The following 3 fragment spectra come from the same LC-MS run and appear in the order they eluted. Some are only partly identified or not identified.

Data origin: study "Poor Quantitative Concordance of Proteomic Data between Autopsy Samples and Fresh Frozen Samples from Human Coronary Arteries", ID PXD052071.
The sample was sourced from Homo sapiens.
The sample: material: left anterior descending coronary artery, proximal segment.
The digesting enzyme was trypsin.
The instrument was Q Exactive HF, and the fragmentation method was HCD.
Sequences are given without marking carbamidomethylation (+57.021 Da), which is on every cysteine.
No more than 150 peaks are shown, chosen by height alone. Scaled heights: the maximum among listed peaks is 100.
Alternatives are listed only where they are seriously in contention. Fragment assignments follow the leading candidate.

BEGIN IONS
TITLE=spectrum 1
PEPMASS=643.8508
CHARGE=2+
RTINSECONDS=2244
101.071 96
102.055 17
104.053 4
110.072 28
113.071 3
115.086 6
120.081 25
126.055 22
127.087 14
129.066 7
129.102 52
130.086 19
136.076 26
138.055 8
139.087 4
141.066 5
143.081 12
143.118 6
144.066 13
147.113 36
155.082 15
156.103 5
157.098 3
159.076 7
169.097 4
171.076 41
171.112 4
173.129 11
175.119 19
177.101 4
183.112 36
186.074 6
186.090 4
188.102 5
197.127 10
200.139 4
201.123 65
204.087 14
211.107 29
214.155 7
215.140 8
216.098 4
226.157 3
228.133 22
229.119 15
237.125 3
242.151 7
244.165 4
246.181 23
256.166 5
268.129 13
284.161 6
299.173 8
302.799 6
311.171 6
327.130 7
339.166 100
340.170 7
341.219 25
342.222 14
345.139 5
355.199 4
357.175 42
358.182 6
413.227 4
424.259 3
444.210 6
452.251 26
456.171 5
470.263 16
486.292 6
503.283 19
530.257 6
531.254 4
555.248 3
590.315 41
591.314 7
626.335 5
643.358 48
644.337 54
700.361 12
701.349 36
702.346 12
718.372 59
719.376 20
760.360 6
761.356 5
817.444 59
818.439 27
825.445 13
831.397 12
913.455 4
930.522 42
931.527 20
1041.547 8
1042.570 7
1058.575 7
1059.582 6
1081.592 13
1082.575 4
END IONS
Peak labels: no assignments
Putative peptide: unassigned

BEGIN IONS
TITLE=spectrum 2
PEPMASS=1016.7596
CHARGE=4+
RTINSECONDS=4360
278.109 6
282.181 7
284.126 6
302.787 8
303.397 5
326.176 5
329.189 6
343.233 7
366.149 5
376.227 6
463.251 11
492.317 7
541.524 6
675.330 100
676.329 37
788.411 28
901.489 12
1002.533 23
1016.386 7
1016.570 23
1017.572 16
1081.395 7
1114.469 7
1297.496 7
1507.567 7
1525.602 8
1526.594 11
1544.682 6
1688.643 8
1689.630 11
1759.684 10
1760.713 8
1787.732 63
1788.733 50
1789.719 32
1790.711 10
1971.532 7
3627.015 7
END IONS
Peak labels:
mz,ion
463.251,y4
675.330,y6 +PD
788.411,y7 +I
901.489,y8 +L
1002.533,y9 +T
492.317,b5
282.181,int(PAL)
676.329,y6 iso1
Putative peptide: LPPALLTTVGMN(+0.98)GKDKDIPSFTEDGADEFTLIPDSTQK via the M+1 peak 50%; LPPALLTTVGMNGKDKDIPSFTEDGADEFTLIPDSTQK via the M+2 peak 10%
The 1 Da shift has two readings: isotope or deamidation.

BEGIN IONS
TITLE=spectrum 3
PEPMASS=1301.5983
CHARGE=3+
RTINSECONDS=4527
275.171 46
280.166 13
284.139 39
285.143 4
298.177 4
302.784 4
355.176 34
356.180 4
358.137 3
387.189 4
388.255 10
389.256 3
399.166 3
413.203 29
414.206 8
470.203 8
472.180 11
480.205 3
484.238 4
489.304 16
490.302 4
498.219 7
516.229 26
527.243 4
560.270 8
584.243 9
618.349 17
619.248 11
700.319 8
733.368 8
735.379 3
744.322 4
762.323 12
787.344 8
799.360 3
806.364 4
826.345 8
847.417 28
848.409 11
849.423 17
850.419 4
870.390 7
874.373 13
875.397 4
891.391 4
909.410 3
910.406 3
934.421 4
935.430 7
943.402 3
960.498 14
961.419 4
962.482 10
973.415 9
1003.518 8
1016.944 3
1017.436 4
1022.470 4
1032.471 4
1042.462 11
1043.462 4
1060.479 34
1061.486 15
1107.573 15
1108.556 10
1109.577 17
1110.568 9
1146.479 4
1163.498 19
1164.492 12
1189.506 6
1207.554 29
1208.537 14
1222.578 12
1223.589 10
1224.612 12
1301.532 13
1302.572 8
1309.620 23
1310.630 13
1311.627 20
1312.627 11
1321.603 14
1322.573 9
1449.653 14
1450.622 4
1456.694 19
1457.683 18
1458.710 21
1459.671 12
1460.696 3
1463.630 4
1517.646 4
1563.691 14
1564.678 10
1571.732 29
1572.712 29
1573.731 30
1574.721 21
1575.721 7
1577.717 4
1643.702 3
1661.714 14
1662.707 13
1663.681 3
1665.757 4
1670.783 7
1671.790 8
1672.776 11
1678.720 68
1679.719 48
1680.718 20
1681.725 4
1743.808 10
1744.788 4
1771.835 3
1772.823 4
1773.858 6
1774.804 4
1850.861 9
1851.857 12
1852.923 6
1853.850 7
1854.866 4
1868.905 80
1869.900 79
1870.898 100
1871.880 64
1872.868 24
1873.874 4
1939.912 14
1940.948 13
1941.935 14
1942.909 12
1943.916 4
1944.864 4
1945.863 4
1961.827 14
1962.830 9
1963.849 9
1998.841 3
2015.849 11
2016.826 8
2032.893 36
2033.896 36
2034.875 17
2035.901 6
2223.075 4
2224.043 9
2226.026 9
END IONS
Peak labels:
mz,ion
275.171,y3 +AGK
388.255,y4 +I
489.304,y5 +T
618.349,y6 +E
733.368,y7 +N(+0.98)
847.417,y8 +N
960.498,y9 +I
1107.573,y10 +F
1222.578,y11 +D
1309.620,y12 +S
1456.694,y13 +F
1571.732,y14 +D
1670.783,y15 +V
1771.835,y16 +T
1868.905,y17 +P
1939.912,y18 +A
2223.075,y20 +PW
387.189,b3 +KEE
516.229,b4 +E
700.319,b6 +PS
787.344,b7 +S
874.373,b8 +S
961.419,b9 +S
1060.479,b10 +V
1207.554,b11 +F
1321.603,b12 +N
1449.653,b13 +Q
1563.691,b14 +N
1678.720,b15 +D
1961.827,b17 +PW
2032.893,b18 +A
1016.944,b18^2
1850.861,y17-H2O
1851.857,y17-NH3
498.219,b4-H2O
943.402,b9-H2O
1042.462,b10-H2O
1661.714,b15-NH3
2015.849,b18-NH3
280.166,int(PTV-H2O)
284.139,int(PW)
298.177,int(PTV)
355.176,int(PWA)
358.137,int(QND)
399.166,int(DPW)
413.203,int(PTVD)
470.203,int(DPWA)
472.180,int(NQND)
560.270,int(PTVDF)
285.143,int(PW) iso1
356.180,int(PWA) iso1
389.256,y4 iso1
414.206,int(PTVD) iso1
1017.436,b18^2 iso1
1043.462,b10-H2O iso1
1061.486,b10 iso1
1223.589,y11 iso1
1310.630,y12 iso1
1311.627,y12 iso2
1312.627,y12 iso3
1662.707,b15-NH3 iso1
1671.790,y15 iso1
1679.719,b15 iso1
1680.718,b15 iso2
1681.725,b15 iso3
1772.823,y16 iso1
1869.900,y17 iso1
1870.898,y17 iso2
1962.830,b17 iso1
1963.849,b17 iso2
2033.896,b18 iso1
Putative peptide: KEEEPSSSSVFNQNDPWAPTVDFSDFINN(+0.98)ETIAGK via the M+2 peak 85%
Order not fixed by the main ion series: K1-E3, P5-S6, P16-W17, A33-K35